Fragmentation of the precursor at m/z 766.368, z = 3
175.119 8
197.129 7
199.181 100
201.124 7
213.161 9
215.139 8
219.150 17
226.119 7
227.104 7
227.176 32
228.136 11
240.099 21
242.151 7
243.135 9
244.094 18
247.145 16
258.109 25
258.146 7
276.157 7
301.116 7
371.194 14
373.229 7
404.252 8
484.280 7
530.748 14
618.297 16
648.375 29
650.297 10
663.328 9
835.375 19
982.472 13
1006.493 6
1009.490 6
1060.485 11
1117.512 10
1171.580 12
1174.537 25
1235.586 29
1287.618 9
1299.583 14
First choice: IIEQINEGTPEM(ox)M(ox)MPFKEK, probability 30% / IIEQINEGTPEM(ox)MM(ox)PFKEK, probability 30% / IIEQINEGTPEMM(ox)M(ox)PFKEK, probability 25%
The peaks do not settle the modification site.
Precursor neutral mass: 2296.082 Da
Fragment assignments for the leading candidate: y2+ at 276.157 | y3+ at 404.252 | y5+ at 648.375 | y10+ at 1299.583 | y10++ at 650.297 | b2+ at 227.176 | b4+ at 484.280 | y2-H2O+ at 258.146 | y8-CH4SO+ at 1009.490 | y10-CH4SO+ at 1235.586 | y10-CH4SO++ at 618.297 | a2+ at 199.181 | internal NEG at 301.116 | internal IEQ at 371.194

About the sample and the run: The study covers Candidatus Kuenenia stuttgartensis and Candidatus Brocadia sapporoensis. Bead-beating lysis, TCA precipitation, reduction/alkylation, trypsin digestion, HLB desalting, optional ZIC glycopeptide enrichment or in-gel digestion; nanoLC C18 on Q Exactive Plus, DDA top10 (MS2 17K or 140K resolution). Sample details: material: enrichment culture biomass. Digestion of the proteins employed trypsin. The data were collected using HCD fragmentation.